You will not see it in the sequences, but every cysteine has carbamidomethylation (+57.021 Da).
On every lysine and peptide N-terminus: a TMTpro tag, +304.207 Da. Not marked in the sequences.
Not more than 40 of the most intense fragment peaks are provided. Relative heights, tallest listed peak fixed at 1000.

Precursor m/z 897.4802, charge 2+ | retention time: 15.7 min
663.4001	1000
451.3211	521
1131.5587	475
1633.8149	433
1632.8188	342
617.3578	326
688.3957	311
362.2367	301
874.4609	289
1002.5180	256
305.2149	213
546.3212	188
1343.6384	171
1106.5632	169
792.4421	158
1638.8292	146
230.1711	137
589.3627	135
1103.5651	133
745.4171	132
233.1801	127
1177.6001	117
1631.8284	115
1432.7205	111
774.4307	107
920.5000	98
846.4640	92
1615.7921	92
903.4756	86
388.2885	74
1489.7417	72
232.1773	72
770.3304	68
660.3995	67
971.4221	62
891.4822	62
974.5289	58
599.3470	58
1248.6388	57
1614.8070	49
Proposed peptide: GPSAAGEQEPDK
Confidence: 0.99
Close rivals: n/a
PTMs: only the fixed ones
Precursor error: +0.3 ppm
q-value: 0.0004
Taxon: Homo sapiens
Measured neutral mass: 1792.946 Da
Stretches of unproven order: P2-S3, P10-D11
Peak assignments: {"y1": 451.3211, "y3": 663.4001, "y4": 792.4421, "y5": 920.5000, "y7": 1106.5632, "y8": 1177.6001, "y9": 1248.6388, "y11": 1432.7205, "b1": 362.2367, "b3": 546.3212, "b4": 617.3578, "b5": 688.3957, "b6": 745.4171, "b7": 874.4609, "b8": 1002.5180, "b9": 1131.5587, "b11": 1343.6384, "y4-H2O": 774.4307, "y5-NH3": 903.4756, "b4-H2O": 599.3470, "a4": 589.3627, "a5": 660.3995, "a7": 846.4640, "a8": 974.5289, "a9": 1103.5651, "whole tag": 305.2149}

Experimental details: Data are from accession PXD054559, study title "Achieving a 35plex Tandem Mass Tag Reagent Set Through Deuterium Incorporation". Origin (species): Homo sapiens. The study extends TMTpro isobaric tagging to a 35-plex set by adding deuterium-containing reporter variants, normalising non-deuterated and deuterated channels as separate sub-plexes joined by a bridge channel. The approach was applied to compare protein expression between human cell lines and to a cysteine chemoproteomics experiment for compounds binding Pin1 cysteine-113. Recorded for this sample: material: cells. Peptides were produced with trypsin as the protease. Fragment ions were generated by HCD.